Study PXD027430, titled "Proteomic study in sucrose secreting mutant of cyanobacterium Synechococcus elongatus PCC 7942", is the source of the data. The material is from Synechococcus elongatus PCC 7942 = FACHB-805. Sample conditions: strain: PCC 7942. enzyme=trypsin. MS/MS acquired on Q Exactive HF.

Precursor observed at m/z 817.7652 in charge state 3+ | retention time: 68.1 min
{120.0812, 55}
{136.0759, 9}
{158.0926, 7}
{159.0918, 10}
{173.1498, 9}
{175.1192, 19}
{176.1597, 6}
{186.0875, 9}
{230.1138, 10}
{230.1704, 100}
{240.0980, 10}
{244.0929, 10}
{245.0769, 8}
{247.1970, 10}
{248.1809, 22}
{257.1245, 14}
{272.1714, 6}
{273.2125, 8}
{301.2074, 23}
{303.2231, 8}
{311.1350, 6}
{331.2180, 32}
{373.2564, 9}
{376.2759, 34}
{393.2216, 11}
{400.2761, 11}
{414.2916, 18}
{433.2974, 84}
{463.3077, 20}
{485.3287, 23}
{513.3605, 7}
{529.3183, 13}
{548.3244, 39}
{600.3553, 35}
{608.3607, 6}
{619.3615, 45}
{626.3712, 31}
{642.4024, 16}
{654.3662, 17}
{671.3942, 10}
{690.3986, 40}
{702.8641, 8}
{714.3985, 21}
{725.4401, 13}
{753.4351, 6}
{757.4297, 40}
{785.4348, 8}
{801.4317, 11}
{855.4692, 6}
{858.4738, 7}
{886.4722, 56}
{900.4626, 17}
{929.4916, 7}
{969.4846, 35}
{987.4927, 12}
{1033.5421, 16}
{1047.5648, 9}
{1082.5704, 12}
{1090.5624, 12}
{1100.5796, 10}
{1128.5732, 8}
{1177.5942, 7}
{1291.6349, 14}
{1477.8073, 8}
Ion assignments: 376.28 is y1, 433.30 is y2, 548.32 is y3, 619.36 is y4, 690.40 is y5, 1047.56 is y8, 331.22 is b1, 529.32 is b3, 642.40 is b4, 757.43 is b5, 886.47 is b6, 1033.54 is b7, 1090.56 is b8, 1177.59 is b9, 1291.63 is b10, 801.43 is y6-NH3, 929.49 is y7-NH3, 303.22 is a1, 400.28 is a2, 858.47 is a6, 230.11 is internal-TQ, 244.09 is internal-ADG, 245.08 is internal-DE, 257.12 is internal-QQ, 120.08 is immonium F, 230.17 is cleaved tag
Sequence: [TMT6plex]-TPTLDEFGSNLTQQAADGK[TMT6plex] [99%]
Theoretical neutral mass: 2450.2695 Da
Mass error: +1.7 ppm
Intensity explained: 58%
Bonds covered: 15 of 18
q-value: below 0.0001
Observed mass: 2450.274 Da